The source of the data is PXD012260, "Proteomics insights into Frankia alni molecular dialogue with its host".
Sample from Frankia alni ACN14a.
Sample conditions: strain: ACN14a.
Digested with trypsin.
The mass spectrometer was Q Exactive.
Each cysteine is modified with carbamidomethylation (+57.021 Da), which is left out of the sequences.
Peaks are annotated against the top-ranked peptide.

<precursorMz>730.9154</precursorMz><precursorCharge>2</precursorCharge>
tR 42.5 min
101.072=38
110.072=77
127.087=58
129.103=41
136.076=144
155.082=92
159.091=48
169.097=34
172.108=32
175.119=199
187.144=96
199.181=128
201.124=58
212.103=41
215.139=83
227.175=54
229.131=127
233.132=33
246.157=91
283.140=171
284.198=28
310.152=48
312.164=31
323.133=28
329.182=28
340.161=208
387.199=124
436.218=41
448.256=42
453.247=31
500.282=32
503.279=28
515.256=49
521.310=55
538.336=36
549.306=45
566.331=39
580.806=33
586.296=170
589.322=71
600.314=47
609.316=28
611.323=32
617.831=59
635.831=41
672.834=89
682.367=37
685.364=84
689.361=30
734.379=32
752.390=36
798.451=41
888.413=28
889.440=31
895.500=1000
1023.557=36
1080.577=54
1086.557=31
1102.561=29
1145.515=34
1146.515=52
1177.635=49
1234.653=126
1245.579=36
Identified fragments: 175.119 (y1 +R) | 387.199 (y3 +PD) | 515.256 (y4 +Q) | 586.296 (y5 +A) | 685.364 (y6 +V) | 798.451 (y7 +L) | 895.500 (y8 +P) | 448.256 (y8++) | 1023.557 (y9 +Q) | 1080.577 (y10 +G) | 1177.635 (y11 +P) | 589.322 (y11++) | 1234.653 (y12 +G) | 617.831 (y12++) | 227.175 (b2 +LL) | 284.198 (b3 +G) | 566.331 (b6 +PGQ) | 503.279 (y9-H2O++) | 580.806 (y11-NH3++) | 609.316 (y12-NH3++) | 549.306 (b6-NH3) | 199.181 (a2) | 538.336 (a6) | 127.087 (internal-GP-CO) | 155.082 (internal-GP) | 212.103 (internal-GPG) | 283.140 (internal-PGQ) | 340.161 (internal-GPGQ) | 101.072 (Q immonium)
Peptide call: LLGPGQPLVAQPDR (confident, 99%)
PTMs: none; Chemical formula: C65H109N19O19; Calculated monoisotopic mass: 1459.8147 Da; Backbone bonds with an ion: 11 of 13; Protein: Dioxygenase (FRAAL0161, Q0RUA3); Position in protein: 90-103; Species: Frankia alni; Measured neutral mass: 1459.816 Da; Residues whose order the peaks leave open: P12-D13